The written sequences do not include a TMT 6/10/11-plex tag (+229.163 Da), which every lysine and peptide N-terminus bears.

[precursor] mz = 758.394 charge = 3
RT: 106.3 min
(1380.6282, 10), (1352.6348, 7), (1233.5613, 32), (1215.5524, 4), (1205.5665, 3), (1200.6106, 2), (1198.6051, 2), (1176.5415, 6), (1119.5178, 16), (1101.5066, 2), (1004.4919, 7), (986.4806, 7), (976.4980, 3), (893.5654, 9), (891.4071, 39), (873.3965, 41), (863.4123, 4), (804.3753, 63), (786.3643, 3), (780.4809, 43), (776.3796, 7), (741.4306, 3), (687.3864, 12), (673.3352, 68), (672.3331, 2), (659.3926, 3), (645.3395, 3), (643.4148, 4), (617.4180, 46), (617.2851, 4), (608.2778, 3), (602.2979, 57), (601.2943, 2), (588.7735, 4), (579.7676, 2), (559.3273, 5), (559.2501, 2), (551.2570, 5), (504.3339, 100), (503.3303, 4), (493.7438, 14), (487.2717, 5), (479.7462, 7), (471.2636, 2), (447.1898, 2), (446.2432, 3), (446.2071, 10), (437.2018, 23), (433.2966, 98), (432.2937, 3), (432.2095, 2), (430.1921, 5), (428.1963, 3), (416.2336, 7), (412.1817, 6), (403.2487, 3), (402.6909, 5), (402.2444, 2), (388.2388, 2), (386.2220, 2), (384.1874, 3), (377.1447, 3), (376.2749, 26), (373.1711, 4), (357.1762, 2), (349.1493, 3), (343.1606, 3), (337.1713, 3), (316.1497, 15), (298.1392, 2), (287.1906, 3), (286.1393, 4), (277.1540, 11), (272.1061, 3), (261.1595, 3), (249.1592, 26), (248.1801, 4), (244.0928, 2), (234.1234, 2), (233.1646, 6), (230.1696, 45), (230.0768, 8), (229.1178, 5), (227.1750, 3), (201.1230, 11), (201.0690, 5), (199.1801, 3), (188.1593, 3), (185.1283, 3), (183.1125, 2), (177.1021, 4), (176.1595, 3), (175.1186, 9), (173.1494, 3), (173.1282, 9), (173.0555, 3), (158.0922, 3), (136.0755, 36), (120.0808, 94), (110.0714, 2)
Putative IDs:
#1 GEADAMSLDGGFIYIAGK	99%
PTMs: only the fixed ones | Monoisotopic mass: 2272.1815 Da | Share of listed intensity explained: 83% | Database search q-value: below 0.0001 | Measured neutral mass: 2272.160 Da | Residues whose order the peaks leave open: none
What each peak is: 376.27 is y1 +K; 433.30 is y2 +G; 504.33 is y3 +A; 617.42 is y4 +I; 780.48 is y5 +Y; 893.57 is y6 +I; 287.19 is b1 +G; 416.23 is b2 +E; 487.27 is b3 +A; 602.30 is b4 +D; 673.34 is b5 +A; 804.38 is b6 +M; 891.41 is b7 +S; 1004.49 is b8 +L; 1119.52 is b9 +D; 1176.54 is b10 +G; 1233.56 is b11 +G; 1380.63 is b12 +F; 786.36 is b6-H2O; 873.40 is b7-H2O; 986.48 is b8-H2O; 1101.51 is b9-H2O; 1215.55 is b11-H2O; 388.24 is a2; 645.34 is a5; 776.38 is a6; 863.41 is a7; 976.50 is a8; 1205.57 is a11; 1352.63 is a12; 173.06 is int DG; 173.13 is int SL-CO; 183.11 is int SL-H2O; 185.13 is int IA; 201.12 is int SL; 229.12 is int LD; 230.08 is int DGG; 233.16 is int FI-CO; 249.16 is int IY-CO; 261.16 is int FI; 277.15 is int IY; 286.14 is int LDG; 298.14 is int SLD-H2O; 316.15 is int SLD; 343.16 is int LDGG; 373.17 is int SLDG; 377.14 is int DGGF; 447.19 is int MSLD; 120.08 is F immonium; 136.08 is Y immonium; 230.17 is tag ion

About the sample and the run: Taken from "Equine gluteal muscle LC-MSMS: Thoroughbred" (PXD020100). The analysed material came from Equus caballus. Experimental condition: strain: Thoroughbred; material: gluteus medius muscle; mixed groups: 5 RER-susceptible and 5 control horses in one TMT11 multiplex. The proteins were cleaved with trypsin. Tandem mass spectra were obtained on Q Exactive HF.